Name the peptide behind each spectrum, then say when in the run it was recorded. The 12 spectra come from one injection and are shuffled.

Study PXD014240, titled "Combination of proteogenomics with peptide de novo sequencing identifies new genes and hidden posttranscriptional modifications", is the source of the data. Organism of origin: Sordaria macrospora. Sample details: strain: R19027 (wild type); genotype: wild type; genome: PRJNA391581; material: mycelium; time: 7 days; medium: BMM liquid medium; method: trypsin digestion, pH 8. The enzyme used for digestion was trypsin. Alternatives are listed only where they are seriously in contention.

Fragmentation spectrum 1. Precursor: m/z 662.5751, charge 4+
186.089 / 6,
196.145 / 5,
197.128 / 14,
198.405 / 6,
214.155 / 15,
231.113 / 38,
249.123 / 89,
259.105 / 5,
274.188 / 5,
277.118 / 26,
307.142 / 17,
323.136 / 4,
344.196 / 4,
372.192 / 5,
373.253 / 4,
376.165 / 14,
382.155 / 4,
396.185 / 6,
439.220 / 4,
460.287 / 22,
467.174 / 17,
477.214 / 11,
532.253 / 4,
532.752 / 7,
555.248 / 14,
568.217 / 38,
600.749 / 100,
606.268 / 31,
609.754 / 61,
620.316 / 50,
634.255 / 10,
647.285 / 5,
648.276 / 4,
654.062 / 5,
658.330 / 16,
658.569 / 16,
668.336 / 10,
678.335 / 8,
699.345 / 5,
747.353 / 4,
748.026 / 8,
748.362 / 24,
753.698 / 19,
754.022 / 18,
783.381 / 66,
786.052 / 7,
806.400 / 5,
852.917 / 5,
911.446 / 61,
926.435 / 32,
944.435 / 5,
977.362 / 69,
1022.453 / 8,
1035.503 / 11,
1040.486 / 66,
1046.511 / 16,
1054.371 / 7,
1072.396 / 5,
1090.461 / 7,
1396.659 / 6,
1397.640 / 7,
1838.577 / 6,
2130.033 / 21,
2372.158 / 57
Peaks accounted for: 274.188: y2 +VR | 373.253: y3 +V | 460.287: y4 +S | 620.316: y5 +C[Carbamidomethyl] | 783.381: y6 +Y | 911.446: y7 +Q | 1040.486: y8 +E | 1396.659: y11 +NNK | 748.362: y12^2 +V | 277.118: b2 +EF | 944.435: b8 | 259.105: b2-H2O | 372.192: b3-H2O | 926.435: b8-H2O | 532.253: b9-H2O^2 | 532.752: b9-NH3^2 | 249.123: a2
Best hit: EFIEGRPDHAVNNKEQYC[Carbamidomethyl]SVVR [near certain, 99%]
Eluted at 28.1 min

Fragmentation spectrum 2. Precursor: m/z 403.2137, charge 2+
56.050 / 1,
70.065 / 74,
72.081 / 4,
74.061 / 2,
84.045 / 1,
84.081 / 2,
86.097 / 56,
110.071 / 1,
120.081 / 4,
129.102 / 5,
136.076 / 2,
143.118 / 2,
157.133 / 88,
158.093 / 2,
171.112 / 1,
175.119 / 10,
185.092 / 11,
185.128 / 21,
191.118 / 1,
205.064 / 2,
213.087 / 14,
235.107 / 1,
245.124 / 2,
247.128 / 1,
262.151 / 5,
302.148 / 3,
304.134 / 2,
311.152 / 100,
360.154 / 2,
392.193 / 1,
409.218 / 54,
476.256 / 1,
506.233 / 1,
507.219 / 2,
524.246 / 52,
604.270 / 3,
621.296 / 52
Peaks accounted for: 175.119: y1 +R | 262.151: y2 +S | 409.218: y3 +F | 524.246: y4 +D | 621.296: y5 +P | 311.152: y5^2 | 185.128: b2 +AL | 158.093: y1-NH3 | 245.124: y2-NH3 | 392.193: y3-NH3 | 506.233: y4-H2O | 507.219: y4-NH3 | 604.270: y5-NH3 | 302.148: y5-H2O^2 | 157.133: a2 | 185.092: int. PD-CO | 213.087: int. PD | 235.107: int. FS | 360.154: int. PDF | 70.065: Imm-P | 86.097: Imm-L/I | 120.081: Imm-F
Best hit: ALPDFSR [near certain, 99%]
Eluted at 30.4 min

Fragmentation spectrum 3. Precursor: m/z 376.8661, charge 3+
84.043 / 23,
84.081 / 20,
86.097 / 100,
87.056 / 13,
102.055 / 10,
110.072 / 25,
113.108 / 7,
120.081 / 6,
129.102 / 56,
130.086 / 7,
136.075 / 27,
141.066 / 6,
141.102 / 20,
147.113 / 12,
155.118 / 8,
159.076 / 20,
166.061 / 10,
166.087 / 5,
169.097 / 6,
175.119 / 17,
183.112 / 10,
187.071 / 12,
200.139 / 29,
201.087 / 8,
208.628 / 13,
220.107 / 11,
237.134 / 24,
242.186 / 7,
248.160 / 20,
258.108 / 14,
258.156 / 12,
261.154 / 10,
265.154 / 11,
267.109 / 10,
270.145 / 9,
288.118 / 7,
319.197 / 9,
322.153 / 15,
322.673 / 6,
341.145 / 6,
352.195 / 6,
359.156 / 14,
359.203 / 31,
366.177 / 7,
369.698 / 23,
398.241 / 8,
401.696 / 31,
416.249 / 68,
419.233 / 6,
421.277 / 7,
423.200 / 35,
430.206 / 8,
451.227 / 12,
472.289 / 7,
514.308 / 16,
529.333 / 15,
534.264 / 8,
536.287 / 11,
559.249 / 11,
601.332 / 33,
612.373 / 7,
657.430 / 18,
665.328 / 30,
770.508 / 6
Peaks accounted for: 175.119: y1 +R | 322.153: y2 +M[Oxidation] | 423.200: y3 +T | 536.287: y4 +I | 665.328: y5 +E | 401.696: y6^2 +H | 451.227: y7^2 +V | 258.156: y2-CH4SO | 359.203: y3-CH4SO | 472.289: y4-CH4SO | 601.332: y5-CH4SO | 369.698: y6-CH4SO^2 | 419.233: y7-CH4SO^2 | 87.056: a1 | 200.139: a2 | 366.177: int. VHE | 84.043: Imm-E-H2O | 86.097: Imm-L/I | 102.055: Imm-E | 110.072: Imm-H
Best hit: NLVHEITM[Oxidation]R [near certain, 99%]
Eluted at 20.9 min

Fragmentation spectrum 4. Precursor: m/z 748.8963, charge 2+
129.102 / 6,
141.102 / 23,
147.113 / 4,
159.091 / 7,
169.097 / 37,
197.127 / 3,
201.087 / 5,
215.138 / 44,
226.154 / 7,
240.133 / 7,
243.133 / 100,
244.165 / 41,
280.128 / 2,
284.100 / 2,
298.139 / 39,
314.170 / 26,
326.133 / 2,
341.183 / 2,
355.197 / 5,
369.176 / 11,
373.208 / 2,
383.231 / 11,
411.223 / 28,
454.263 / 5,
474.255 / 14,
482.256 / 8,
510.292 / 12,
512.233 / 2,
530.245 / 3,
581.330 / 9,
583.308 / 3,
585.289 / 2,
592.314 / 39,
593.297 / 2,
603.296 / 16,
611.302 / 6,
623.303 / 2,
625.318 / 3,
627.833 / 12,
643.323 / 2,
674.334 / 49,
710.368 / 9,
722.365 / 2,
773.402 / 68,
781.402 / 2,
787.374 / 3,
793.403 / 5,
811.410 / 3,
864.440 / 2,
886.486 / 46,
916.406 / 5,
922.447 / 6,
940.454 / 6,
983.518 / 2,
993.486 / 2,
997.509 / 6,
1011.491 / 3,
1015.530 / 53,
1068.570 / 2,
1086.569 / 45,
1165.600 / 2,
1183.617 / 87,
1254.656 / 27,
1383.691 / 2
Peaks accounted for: 147.113: y1 +K | 244.165: y2 +P | 373.208: y3 +E | 474.255: y4 +T | 603.296: y5 +E | 674.334: y6 +A | 773.402: y7 +V | 886.486: y8 +I | 1015.530: y9 +E | 1086.569: y10 +A | 1183.617: y11 +P | 592.314: y11^2 | 1254.656: y12 +A | 627.833: y12^2 | 1383.691: y13 +E | 243.133: b2 +LE | 314.170: b3 +A | 411.223: b4 +P | 482.256: b5 +A | 611.302: b6 +E | 129.102: y1-H2O | 226.154: y2-H2O | 355.197: y3-H2O | 585.289: y5-H2O | 997.509: y9-H2O | 1165.600: y11-H2O | 583.308: y11-H2O^2 | 593.297: b6-H2O | 215.138: a2 | 383.231: a4 | 454.263: a5 | 141.102: int. AP-CO | 169.097: int. AP | 201.087: int. EA | 240.133: int. APA | 280.128: int. EAP-H2O | 298.139: int. EAP | 369.176: int. EAPA | 510.292: int. PAEIV | 581.330: int. PAEIVA
Best hit: LEAPAEIVAETEPK [near certain, 99%]
Eluted at 52.9 min

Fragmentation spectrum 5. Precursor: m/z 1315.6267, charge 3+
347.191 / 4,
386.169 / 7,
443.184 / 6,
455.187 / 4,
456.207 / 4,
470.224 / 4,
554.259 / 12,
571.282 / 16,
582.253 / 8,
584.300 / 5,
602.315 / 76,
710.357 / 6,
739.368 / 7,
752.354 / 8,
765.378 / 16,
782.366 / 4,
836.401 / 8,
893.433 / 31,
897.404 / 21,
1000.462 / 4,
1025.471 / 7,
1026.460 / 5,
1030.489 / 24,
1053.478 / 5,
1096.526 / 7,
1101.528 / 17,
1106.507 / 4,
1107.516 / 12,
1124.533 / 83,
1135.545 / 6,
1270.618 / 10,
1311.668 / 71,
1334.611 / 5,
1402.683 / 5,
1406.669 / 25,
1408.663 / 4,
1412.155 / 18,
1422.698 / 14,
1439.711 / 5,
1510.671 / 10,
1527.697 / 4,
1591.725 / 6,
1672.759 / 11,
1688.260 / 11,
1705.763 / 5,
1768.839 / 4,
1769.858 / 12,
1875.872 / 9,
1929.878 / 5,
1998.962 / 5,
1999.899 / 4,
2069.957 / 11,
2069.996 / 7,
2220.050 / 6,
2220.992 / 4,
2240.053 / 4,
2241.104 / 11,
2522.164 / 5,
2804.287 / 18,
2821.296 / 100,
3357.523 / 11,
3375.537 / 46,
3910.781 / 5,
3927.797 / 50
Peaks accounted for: 347.191: y3 +AEK | 602.315: y6 +PGT | 765.378: y7 +Y | 836.401: y8 +A | 893.433: y9 +G | 1030.489: y10 +H | 1101.528: y11 +A | 1311.668: y13 +PI | 1439.711: y14 +Q | 1768.839: y17 +SNQ | 1998.962: y19 +TE | 2069.996: y20 +A | 2240.053: y22 +AV | 2821.296: y29 | 386.169: b4 | 443.184: b5 +G | 571.282: b6 +K | 782.366: b8 +PN | 897.404: b9 +D | 1025.471: b10 +Q | 1124.533: b11 +V | 1406.669: b15 | 752.354: b16^2 +P | 1705.763: b18 +SD | 1875.872: b20 +AV | 1422.698: b29^2 | 584.300: y6-H2O | 2522.164: y25-NH3 | 2804.287: y29-NH3 | 1402.683: y29-NH3^2 | 3357.523: y34-NH3 | 554.259: b6-NH3 | 1106.507: b11-H2O | 1107.516: b11-NH3 | 1929.878: b21-NH3 | 455.187: int. PNDQ | 456.207: int. PGTAE | 470.224: int. PSDAV
Best hit: AGQEGKPNDQVPGGAPSDAVATESNQQPIAHGAYPGTAEK [near certain, 99%]
Eluted at 37.2 min

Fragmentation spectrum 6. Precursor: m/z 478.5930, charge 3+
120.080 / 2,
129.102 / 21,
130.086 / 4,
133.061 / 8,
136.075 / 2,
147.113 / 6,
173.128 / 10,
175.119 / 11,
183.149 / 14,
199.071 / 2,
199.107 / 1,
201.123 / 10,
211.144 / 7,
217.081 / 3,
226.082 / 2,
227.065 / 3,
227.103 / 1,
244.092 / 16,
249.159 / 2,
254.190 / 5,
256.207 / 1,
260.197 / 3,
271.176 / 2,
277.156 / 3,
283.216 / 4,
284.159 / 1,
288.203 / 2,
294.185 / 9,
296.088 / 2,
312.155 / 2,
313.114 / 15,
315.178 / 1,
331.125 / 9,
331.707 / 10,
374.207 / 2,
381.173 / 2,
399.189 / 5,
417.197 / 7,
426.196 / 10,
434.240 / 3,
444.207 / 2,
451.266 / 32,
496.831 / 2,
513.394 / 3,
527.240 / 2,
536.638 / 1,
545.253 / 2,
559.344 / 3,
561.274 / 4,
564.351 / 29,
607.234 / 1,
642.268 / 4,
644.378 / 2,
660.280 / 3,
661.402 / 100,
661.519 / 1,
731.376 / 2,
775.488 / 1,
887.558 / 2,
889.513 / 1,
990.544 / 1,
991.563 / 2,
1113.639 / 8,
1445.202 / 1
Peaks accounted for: 175.119: y1 +R | 288.203: y2 +L | 451.266: y3 +Y | 564.351: y4 +L | 661.402: y5 +P | 889.513: y7 +DI | 244.092: b2 +DQ | 331.125: b3 +S | 444.207: b4 +L | 545.253: b5 +T | 660.280: b6 +D | 271.176: y2-NH3 | 434.240: y3-NH3 | 644.378: y5-NH3 | 226.082: b2-H2O | 227.065: b2-NH3 | 313.114: b3-H2O | 426.196: b4-H2O | 527.240: b5-H2O | 642.268: b6-H2O | 173.128: int. SL-CO | 183.149: int. IP-CO | 199.071: int. TD-H2O | 201.123: int. SL | 211.144: int. IP | 217.081: int. TD | 249.159: int. LY-CO | 277.156: int. LY | 374.207: int. PLY | 417.197: int. SLTD | 136.075: Imm-Y
Best hit: DQSLTDIPLYLR [near certain, 99%]
Eluted at 78.0 min

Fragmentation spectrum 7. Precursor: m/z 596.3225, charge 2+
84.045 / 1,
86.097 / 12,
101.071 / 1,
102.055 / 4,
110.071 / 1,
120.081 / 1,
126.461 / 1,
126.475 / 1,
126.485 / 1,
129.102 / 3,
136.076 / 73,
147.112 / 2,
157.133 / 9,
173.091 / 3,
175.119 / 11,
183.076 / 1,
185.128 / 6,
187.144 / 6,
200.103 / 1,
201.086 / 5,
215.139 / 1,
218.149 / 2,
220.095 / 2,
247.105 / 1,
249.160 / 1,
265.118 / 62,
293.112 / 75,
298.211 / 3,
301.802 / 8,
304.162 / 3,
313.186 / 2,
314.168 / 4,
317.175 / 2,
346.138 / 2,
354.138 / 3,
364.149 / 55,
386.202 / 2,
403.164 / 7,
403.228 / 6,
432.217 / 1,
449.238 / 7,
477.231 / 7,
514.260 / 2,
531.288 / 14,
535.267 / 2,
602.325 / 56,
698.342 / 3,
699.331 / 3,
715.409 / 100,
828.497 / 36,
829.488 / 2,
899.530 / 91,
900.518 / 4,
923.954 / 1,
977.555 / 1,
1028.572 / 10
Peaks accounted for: 175.119: y1 +R | 304.162: y2 +E | 403.228: y3 +V | 531.288: y4 +Q | 602.325: y5 +A | 715.409: y6 +L | 828.497: y7 +I | 899.530: y8 +A | 1028.572: y9 +E | 293.112: b2 +YE | 364.149: b3 +A | 477.231: b4 +I | 386.202: y3-NH3 | 514.260: y4-NH3 | 346.138: b3-H2O | 265.118: a2 | 449.238: a4 | 157.133: int. AI-CO | 173.091: int. EA-CO | 183.076: int. EA-H2O | 185.128: int. AI | 200.103: int. AQ | 201.086: int. EA | 298.211: int. AIL | 313.186: int. LAQ | 314.168: int. EAI | 84.045: Imm-E-H2O | 86.097: Imm-L/I | 101.071: Imm-Q | 102.055: Imm-E | 136.076: Imm-Y
Best hit: YEAILAQVER [near certain, 99%]
Eluted at 44.9 min

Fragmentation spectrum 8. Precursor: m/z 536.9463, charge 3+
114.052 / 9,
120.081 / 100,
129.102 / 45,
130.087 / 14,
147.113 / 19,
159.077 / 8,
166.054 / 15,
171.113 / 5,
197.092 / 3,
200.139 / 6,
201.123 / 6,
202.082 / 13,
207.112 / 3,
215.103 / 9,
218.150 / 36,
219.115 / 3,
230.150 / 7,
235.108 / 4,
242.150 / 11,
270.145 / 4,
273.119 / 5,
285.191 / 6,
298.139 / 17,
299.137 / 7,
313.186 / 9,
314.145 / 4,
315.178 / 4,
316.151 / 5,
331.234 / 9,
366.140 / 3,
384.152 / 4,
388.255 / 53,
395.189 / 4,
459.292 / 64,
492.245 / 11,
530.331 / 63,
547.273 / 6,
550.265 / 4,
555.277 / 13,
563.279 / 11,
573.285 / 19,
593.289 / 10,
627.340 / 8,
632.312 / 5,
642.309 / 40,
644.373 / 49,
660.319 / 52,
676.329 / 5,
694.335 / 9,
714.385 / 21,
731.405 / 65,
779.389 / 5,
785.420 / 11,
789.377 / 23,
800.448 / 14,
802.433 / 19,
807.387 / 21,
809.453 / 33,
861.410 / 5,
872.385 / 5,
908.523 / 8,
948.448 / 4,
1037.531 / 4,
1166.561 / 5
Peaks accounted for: 147.113: y1 +K | 218.150: y2 +A | 331.234: y3 +L | 388.255: y4 +G | 459.292: y5 +A | 230.150: y5^2 | 530.331: y6 +A | 644.373: y7 +N | 731.405: y8 +S | 215.103: b2 +[Acetyl]-AT | 316.151: b3 +T | 573.285: b5 +KE | 660.319: b6 +S | 807.387: b7 +F | 129.102: y1-H2O | 130.087: y1-NH3 | 200.139: y2-H2O | 201.123: y2-NH3 | 627.340: y7-NH3 | 714.385: y8-NH3 | 785.420: y9-NH3 | 197.092: b2-H2O | 298.139: b3-H2O | 555.277: b5-H2O | 642.309: b6-H2O | 789.377: b7-H2O | 395.189: b7-H2O^2 | 779.389: a7 | 159.077: int. AS | 171.113: int. GL | 202.082: int. SN | 207.112: int. SF-CO | 219.115: int. FA | 235.108: int. SF | 242.150: int. AGL | 273.119: int. ASN | 313.186: int. AAGL | 314.145: int. NAAG | 492.245: int. KESF | 120.081: Imm-F
Best hit: [Acetyl]-ATTKESFASNAAGLAK [near certain, 99%]
Eluted at 37.7 min

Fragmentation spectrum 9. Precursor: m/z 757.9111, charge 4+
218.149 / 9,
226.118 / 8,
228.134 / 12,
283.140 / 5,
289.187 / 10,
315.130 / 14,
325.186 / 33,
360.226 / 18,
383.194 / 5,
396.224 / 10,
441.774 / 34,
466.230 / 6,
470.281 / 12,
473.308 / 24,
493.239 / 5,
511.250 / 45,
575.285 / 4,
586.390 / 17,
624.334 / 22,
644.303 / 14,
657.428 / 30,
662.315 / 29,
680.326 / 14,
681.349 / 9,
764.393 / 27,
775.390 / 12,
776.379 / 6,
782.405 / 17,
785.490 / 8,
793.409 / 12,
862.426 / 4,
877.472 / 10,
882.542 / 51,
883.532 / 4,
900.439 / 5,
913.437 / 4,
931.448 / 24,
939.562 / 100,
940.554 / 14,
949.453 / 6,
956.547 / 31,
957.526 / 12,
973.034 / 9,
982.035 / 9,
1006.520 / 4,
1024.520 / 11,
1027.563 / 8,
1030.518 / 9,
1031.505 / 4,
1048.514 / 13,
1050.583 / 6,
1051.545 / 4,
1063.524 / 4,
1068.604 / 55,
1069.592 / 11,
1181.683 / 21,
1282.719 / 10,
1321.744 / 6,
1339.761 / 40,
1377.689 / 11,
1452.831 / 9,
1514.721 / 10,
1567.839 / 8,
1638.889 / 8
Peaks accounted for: 218.149: y2 +AK | 289.187: y3 +A | 360.226: y4 +A | 473.308: y5 +I | 586.390: y6 +I | 657.428: y7 +A | 785.490: y8 +Q | 882.542: y9 +P | 441.774: y9^2 | 939.562: y10 +G | 470.281: y10^2 | 1068.604: y11 +E | 1181.683: y12 +L | 1282.719: y13 +T | 1339.761: y14 +G | 1452.831: y15 +I | 1567.839: y16 +D | 1638.889: y17 +A | 982.035: y20^2 +PVQ | 228.134: b2 +LN | 680.326: b6 | 793.409: b7 +I | 1050.583: y11-H2O | 1321.744: y14-H2O | 973.034: y20-H2O^2 | 575.285: b5-H2O | 662.315: b6-H2O | 775.390: b7-H2O | 776.379: b7-NH3 | 862.426: b8-H2O | 949.453: b9-H2O | 1048.514: b10-H2O | 226.118: int. PQ | 283.140: int. GPQ | 315.130: int. QAD | 325.186: int. PVQ | 396.224: int. PVQA | 511.250: int. PVQAD | 624.334: int. PVQADI
Best hit: LNTTYSISSVPVQADIGTLEGPQAIIAAAK [near certain, 99%]
Eluted at 91.7 min

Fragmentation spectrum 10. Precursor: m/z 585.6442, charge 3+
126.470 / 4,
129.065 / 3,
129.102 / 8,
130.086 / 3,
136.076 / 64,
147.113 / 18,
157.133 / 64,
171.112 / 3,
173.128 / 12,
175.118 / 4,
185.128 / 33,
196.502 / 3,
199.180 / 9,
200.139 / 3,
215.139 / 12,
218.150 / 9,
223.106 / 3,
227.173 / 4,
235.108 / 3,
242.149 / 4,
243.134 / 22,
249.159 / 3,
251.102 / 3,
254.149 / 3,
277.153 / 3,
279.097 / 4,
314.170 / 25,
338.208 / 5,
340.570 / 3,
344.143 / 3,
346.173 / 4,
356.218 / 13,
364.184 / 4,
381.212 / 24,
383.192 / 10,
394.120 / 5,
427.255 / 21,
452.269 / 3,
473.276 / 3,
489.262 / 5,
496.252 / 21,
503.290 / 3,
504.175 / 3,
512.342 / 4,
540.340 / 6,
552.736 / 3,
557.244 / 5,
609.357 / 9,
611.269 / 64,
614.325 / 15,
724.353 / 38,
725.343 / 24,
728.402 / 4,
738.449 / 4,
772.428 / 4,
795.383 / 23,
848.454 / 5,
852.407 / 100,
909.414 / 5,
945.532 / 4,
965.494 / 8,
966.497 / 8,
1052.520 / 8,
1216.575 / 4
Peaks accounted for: 147.113: y1 +K | 218.150: y2 +A | 381.212: y3 +Y | 611.269: y5 +DD | 724.353: y6 +L | 795.383: y7 +A | 852.407: y8 +G | 965.494: y9 +L | 1052.520: y10 +S | 185.128: b2 +AL | 314.170: b3 +E | 427.255: b4 +L | 540.340: b5 +L | 129.102: y1-H2O | 130.086: y1-NH3 | 200.139: y2-H2O | 364.184: y3-NH3 | 772.428: b7-H2O | 157.133: a2 | 512.342: a5 | 129.065: int. GA | 171.112: int. LG | 215.139: int. LE-CO | 223.106: int. YS-CO | 235.108: int. YA | 242.149: int. LGA | 243.134: int. LE | 249.159: int. LY-CO | 251.102: int. YS | 277.153: int. LY | 279.097: int. DY | 338.208: int. LEL-H2O | 344.143: int. LDD | 356.218: int. LEL | 136.076: Imm-Y | 966.497: y9+i
Best hit: ALELLYSLGALDDYAK [near certain, 99%]
Eluted at 93.8 min

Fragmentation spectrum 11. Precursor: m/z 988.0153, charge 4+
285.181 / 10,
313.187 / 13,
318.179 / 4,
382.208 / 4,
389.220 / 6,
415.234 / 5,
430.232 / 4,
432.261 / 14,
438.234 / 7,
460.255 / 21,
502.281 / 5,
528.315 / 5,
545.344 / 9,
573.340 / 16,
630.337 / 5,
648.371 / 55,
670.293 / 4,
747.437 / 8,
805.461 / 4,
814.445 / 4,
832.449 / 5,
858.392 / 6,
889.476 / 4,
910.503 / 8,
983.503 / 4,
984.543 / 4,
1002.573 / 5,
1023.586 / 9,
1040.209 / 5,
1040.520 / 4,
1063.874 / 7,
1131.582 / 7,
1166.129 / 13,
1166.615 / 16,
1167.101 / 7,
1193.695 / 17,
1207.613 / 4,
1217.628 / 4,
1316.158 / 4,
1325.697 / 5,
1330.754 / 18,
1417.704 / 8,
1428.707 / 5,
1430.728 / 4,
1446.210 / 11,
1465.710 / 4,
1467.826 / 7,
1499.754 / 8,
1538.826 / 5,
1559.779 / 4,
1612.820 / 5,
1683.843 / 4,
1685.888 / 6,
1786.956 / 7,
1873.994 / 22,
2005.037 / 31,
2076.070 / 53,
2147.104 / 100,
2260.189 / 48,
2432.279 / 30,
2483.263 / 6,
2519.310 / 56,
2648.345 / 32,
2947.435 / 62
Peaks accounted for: 438.234: y4 | 648.371: y6 +PL | 747.437: y7 +V | 910.503: y8 +Y | 1023.586: y9 +I | 1193.695: y11 +GI | 1330.754: y12 +H | 1467.826: y13 +H | 1538.826: y14 +A | 1786.956: y16 +TF | 2005.037: y18 +MS | 2147.104: y20 +AA | 2260.189: y21 +I | 1166.129: y22^2 +A | 2432.279: y23 +T | 2519.310: y24 +S | 2648.345: y25 +E | 2947.435: y29 | 313.187: b4 | 460.255: b5 +F | 573.340: b6 +I | 832.449: b9 +STA | 889.476: b10 +G | 1002.573: b11 +L | 1430.728: b16 | 2076.070: b23 | 1316.158: y25-NH3^2 | 1465.710: y29-NH3^2 | 814.445: b9-H2O | 984.543: b11-H2O | 1499.754: b17-H2O | 432.261: a5 | 545.344: a6 | 983.503: p-H2O^4 | 318.179: int. GLF | 389.220: int. AGLF
Best hit: AAGLFISTAGLGGGQESTAIAAMSTFAHHGIIYVPLGYAK [near certain, 99%]
Eluted at 97.6 min

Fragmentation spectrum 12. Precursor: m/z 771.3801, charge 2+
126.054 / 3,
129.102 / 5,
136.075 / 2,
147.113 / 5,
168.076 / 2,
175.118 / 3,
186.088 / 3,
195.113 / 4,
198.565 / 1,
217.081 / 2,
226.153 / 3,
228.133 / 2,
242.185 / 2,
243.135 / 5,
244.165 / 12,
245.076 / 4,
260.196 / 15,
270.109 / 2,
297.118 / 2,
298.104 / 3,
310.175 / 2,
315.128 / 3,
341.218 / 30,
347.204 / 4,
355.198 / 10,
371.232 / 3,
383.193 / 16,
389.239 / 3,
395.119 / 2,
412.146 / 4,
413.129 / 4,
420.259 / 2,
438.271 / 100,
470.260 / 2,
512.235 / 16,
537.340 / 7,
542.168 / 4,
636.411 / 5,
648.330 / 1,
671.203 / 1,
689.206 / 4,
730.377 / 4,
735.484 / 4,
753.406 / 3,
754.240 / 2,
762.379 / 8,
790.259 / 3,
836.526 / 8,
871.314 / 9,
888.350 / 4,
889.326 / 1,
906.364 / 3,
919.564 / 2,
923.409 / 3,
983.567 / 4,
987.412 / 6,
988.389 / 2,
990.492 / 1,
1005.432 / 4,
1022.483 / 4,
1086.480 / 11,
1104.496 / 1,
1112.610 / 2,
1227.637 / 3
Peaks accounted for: 147.113: y1 +K | 244.165: y2 +P | 341.218: y3 +P | 438.271: y4 +P | 537.340: y5 +V | 636.411: y6 +V | 735.484: y7 +V | 836.526: y8 +T | 983.567: y9 +M[Oxidation] | 1112.610: y10 +E | 1227.637: y11 +D | 186.088: b2 +QG | 315.128: b3 +E | 906.364: b8 | 1005.432: b9 +V | 1104.496: b10 +V | 129.102: y1-H2O | 420.259: y4-H2O | 919.564: y9-CH4SO | 168.076: b2-H2O | 297.118: b3-H2O | 298.104: b3-NH3 | 412.146: b4-H2O | 413.129: b4-NH3 | 542.168: b5-NH3 | 689.206: b6-NH3 | 790.259: b7-NH3 | 888.350: b8-H2O | 889.326: b8-NH3 | 987.412: b9-H2O | 988.389: b9-NH3 | 1086.480: b10-H2O | 762.379: p-H2O^2 | 195.113: int. PP | 217.081: int. ED-CO | 245.076: int. ED
Best hit: QGEDEM[Oxidation]TVVVPPPK [near certain, 99%]
Eluted at 41.1 min